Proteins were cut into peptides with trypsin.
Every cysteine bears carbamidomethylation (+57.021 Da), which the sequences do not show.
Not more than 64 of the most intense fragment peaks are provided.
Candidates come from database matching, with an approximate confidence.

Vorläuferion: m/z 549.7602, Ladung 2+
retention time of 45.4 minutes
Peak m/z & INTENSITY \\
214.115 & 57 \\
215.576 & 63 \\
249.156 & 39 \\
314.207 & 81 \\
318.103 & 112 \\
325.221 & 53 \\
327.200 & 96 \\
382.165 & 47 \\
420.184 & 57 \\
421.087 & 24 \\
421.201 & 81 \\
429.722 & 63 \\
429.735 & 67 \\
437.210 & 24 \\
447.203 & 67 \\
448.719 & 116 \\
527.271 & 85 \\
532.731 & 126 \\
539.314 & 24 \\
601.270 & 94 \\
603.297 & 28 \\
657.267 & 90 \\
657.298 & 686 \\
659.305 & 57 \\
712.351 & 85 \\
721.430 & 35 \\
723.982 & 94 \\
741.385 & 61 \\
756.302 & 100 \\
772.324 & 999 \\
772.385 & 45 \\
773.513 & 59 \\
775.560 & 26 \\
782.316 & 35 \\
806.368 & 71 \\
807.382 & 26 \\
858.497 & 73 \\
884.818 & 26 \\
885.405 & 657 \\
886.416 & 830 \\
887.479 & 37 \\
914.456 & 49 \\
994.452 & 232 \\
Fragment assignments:
437.210	y3
657.298	y5
772.324	y6
885.405	y7
214.115	b2
327.200	b3
420.184	y3-NH3
Rank 1: NVLDGYFDR
P(correct): 95%
Mass error: -7.6 ppm; Bonds covered: 4 of 8; Precursor neutral mass: 1097.506 Da; Cleavage: one end was not made by the enzyme; Order taken from the database: N1-V2, G5-Y6, F7-R9